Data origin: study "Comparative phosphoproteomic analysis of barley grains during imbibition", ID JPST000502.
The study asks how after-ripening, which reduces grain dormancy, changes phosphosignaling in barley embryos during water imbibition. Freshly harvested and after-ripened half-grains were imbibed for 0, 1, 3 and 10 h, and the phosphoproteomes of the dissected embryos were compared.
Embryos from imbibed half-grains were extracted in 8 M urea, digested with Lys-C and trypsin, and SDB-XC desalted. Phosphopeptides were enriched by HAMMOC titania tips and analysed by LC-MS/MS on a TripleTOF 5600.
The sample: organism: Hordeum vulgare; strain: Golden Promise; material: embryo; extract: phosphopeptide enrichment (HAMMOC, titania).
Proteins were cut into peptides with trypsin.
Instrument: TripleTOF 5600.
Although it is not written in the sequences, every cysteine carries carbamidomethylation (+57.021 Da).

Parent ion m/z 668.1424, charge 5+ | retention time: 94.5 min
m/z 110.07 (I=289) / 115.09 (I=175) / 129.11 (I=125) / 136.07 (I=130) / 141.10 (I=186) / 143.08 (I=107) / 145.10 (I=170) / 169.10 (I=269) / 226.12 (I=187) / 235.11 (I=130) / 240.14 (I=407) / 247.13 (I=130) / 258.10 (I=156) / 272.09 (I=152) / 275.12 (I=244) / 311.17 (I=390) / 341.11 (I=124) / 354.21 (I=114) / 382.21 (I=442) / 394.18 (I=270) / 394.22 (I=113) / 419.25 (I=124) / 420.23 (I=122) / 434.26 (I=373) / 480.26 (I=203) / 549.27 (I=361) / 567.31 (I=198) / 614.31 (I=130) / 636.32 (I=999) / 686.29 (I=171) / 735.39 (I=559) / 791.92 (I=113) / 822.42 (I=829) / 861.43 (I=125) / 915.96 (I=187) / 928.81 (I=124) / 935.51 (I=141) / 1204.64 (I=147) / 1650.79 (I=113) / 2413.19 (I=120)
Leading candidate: TAPAAAAPTPQPHHHHHHHVAPTISVSDSSLK, about even, 60%
Explained peaks: y4 (434.26), y6 (636.32), y7 (735.39), y8 (822.42), y9 (935.51), y11 2+ (567.31), y12 (1204.64), a2 (145.10), int. APA (240.14), int. APAA (311.17), int. PAAAA (382.21), imm. H (110.07)